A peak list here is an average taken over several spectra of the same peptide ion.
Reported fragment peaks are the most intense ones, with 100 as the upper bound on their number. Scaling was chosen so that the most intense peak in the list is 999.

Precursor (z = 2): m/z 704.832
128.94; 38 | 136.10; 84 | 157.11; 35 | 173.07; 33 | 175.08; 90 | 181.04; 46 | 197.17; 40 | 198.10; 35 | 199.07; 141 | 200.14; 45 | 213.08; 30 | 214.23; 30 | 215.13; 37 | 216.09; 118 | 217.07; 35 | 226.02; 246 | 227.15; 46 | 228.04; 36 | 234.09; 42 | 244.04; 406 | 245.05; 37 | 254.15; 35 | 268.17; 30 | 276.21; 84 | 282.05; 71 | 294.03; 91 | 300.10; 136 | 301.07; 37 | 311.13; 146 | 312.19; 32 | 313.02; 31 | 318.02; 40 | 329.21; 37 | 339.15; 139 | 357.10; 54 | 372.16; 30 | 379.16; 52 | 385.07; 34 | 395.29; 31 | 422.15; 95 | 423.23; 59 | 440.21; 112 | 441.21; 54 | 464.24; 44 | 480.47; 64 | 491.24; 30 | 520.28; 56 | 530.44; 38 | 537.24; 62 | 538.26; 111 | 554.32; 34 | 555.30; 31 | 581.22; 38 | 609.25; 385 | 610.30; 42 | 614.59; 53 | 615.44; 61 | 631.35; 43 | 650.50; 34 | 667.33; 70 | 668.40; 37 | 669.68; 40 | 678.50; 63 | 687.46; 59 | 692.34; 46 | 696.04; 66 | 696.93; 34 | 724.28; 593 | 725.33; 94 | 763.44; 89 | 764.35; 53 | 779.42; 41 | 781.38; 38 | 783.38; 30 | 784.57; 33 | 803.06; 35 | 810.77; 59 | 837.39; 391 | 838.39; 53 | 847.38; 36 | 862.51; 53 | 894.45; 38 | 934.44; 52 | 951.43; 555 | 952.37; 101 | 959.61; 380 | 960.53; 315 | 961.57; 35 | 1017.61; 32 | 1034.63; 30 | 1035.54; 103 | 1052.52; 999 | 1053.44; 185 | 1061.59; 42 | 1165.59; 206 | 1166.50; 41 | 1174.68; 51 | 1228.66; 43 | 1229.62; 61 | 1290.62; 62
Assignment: ENITNLDAC[+45.9877]ITR (prob. 99%)
Mods: methylthio (MMTS) blocking on C9 | Molecular formula: C56H97N17O21S2 | Calculated mass: 1407.6486 Da | Explained intensity: 57% | Backbone bonds with an ion: 9 of 11 | Protein's organism: Escherichia coli | Residues the ladder does not order: E1-N2, C9-I10
Interpreted peaks: [(175.08, "y1"), (276.21, "y2"), (538.26, "y4"), (609.25, "y5"), (724.28, "y6"), (837.39, "y7"), (951.43, "y8"), (1052.52, "y9"), (1165.59, "y10"), (244.04, "b2"), (357.10, "b3"), (157.11, "y1-H2O"), (520.28, "y4-H2O"), (934.44, "y8-NH3"), (1035.54, "y9-NH3"), (226.02, "b2-H2O"), (339.15, "b3-H2O"), (440.21, "b4-H2O"), (554.32, "b5-H2O"), (667.33, "b6-H2O"), (783.38, "b7-NH3"), (216.09, "a2"), (329.21, "a3"), (610.30, "y5 M+1"), (725.33, "y6 M+1"), (838.39, "y7 M+1"), (952.37, "y8 M+1"), (1053.44, "y9 M+1"), (1166.50, "y10 M+1")]

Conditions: The biological source of the sample is Escherichia coli. These are HCD spectra. Fragment tolerance: 0.5 m/z.